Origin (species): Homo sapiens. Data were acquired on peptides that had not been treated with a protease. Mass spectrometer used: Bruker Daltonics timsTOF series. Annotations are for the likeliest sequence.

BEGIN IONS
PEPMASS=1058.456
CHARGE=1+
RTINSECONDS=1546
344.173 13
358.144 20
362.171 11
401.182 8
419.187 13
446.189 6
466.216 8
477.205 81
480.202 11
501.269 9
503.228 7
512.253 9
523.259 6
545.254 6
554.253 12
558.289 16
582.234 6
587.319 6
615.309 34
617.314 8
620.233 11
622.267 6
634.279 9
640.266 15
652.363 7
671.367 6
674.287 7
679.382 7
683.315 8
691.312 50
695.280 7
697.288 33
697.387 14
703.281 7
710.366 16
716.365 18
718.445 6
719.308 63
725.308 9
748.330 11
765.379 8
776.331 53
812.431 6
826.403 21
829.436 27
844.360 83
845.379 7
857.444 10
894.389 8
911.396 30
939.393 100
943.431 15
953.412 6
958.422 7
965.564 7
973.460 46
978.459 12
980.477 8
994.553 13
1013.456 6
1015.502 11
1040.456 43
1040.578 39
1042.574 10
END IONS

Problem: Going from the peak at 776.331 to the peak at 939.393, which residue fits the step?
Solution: The distance between the peaks is 163.062, which fits the residue mass of tyrosine (Y), 163.063.

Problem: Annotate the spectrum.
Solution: [(477.205, "y4"), (640.266, "y5 +Y"), (697.288, "y6 +G"), (844.360, "y7 +F"), (943.431, "y8 +V"), (362.171, "b3 +DVF"), (419.187, "b4 +G"), (719.308, "b6 +YH"), (776.331, "b7 +G"), (939.393, "b8 +Y"), (401.182, "b4-H2O"), (691.312, "a6"), (748.330, "a7"), (911.396, "a8"), (358.144, "GYH internal")]

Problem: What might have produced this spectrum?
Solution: DVFGYHGYT
Assignment confidence: secure, 99%

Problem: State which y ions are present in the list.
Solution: y4, y5, y6, y7 and y8.